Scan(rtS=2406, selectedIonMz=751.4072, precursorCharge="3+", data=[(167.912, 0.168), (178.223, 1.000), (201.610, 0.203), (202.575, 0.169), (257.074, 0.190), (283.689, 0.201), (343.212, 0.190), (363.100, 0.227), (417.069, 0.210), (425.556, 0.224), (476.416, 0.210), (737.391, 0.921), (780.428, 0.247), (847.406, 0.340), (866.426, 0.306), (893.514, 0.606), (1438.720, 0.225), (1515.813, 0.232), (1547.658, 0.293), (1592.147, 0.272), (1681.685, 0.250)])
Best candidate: RPIADVQLPEPAVEPEAPPAR, probable, 90%
Mods: none; Chemical formula: C100H162N28O31; Precursor mass error: +1.6 ppm; Intensity explained: 37%; Backbone bonds with an ion: 5 of 20; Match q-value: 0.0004; Organism: Mycolicibacterium smegmatis
Peaks accounted for: {"y3": 343.212, "y7": 737.391, "b7": 780.428, "y8": 866.426, "b8": 893.514, "b14": 1515.813}

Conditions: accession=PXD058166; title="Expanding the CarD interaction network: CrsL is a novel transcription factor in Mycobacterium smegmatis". The sample was taken from Mycolicibacterium smegmatis. Conditions of this sample: material: cells; genotype: wild type (untagged); time: stationary phase (24 h); medium: Middlebrook 7H9 with 0.2% glycerol and 0.05% Tween 80; extract: anti-FLAG immunoprecipitation eluate. Digestion of the proteins employed trypsin. The peptide ions were fragmented by HCD; the mass spectrometer was Orbitrap Fusion Lumos.